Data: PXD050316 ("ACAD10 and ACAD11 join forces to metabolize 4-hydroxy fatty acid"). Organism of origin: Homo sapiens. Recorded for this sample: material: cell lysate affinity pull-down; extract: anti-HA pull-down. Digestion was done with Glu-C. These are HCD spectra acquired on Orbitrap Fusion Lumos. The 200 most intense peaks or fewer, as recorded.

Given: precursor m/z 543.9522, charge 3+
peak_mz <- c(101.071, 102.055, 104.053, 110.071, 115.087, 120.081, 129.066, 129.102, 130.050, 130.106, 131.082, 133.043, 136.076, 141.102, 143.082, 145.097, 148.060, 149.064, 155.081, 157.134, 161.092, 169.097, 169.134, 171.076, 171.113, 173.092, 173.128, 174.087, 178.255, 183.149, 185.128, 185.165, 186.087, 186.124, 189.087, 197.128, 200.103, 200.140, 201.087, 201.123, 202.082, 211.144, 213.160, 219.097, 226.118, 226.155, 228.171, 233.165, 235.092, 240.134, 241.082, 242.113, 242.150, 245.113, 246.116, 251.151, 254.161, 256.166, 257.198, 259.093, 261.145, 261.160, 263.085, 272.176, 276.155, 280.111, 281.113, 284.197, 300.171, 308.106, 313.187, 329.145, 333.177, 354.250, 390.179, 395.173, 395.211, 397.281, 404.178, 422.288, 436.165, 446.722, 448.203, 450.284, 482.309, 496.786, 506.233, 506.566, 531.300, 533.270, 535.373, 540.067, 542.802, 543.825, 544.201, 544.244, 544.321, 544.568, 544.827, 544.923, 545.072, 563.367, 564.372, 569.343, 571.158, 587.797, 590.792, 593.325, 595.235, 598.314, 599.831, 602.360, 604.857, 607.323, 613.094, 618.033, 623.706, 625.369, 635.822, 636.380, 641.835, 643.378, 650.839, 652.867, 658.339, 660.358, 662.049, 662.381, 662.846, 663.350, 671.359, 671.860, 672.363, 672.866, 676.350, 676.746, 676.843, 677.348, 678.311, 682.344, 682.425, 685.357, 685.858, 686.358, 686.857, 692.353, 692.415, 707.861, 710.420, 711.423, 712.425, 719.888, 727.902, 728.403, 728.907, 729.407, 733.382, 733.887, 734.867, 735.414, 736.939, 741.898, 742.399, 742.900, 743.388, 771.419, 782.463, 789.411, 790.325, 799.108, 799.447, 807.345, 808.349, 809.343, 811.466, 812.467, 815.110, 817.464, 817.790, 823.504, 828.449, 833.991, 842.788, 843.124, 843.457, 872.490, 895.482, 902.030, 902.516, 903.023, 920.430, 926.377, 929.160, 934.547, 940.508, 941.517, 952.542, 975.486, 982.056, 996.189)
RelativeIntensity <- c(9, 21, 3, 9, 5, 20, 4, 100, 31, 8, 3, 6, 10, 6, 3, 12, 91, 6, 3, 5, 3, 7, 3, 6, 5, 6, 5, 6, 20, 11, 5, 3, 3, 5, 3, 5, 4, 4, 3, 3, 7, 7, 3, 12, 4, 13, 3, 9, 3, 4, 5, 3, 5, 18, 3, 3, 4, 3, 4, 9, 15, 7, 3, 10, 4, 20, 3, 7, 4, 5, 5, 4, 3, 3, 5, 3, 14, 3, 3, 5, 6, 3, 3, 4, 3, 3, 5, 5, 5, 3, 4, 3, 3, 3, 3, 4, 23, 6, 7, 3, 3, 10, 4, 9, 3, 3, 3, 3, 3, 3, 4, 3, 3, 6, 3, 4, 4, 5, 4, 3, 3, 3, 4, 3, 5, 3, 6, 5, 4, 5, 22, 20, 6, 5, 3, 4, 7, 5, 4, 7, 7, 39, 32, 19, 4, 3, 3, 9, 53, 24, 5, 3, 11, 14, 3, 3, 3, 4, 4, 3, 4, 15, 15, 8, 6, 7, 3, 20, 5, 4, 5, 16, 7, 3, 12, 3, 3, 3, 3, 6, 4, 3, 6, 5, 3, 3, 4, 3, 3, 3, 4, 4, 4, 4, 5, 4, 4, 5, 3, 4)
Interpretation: C(+57.02)FQNKELPRPVLE
Match probability: 0.99
Precursor error: +0.2 ppm | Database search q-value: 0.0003 | Observed mass: 1628.835 Da | Residues the ladder does not order: N4-K5, P8-P10
Peak identities:
imm. Q	101.071
imm. E	102.055
imm. F	120.081
y1-H2O	130.050
a1	133.043
y1	148.060
y1 13C	149.064
y2	261.145
a2	280.111
a2 13C	281.113
b2	308.106
internal FQN	390.179
b6-H2O^2+	395.173
b6^2+	404.178
b3	436.165
internal PRPV	450.284
internal PRPVL	563.367
internal PRPVL 13C	564.372
b10^2+	635.822
y11-H2O^2+	652.867
b11-H2O^2+	676.350
b11-NH3^2+	676.843
b11-NH3^2+ 13C	677.348
b11^2+	685.357
b11^2+ 13C	685.858
b11^2+ 13C2	686.358
b11^2+ 13C3	686.857
y6-H2O	692.415
y6	710.420
y6 13C	711.423
y6 13C2	712.425
b12-NH3^2+	733.382
b12-NH3^2+ 13C	733.887
y12^2+	735.414
b12^2+	741.898
b12^2+ 13C	742.399
b12^2+ 13C2	742.900
b6-NH3	790.325
b6	807.345
b6 13C	808.349
y7	823.504
b7	920.430
y8	952.542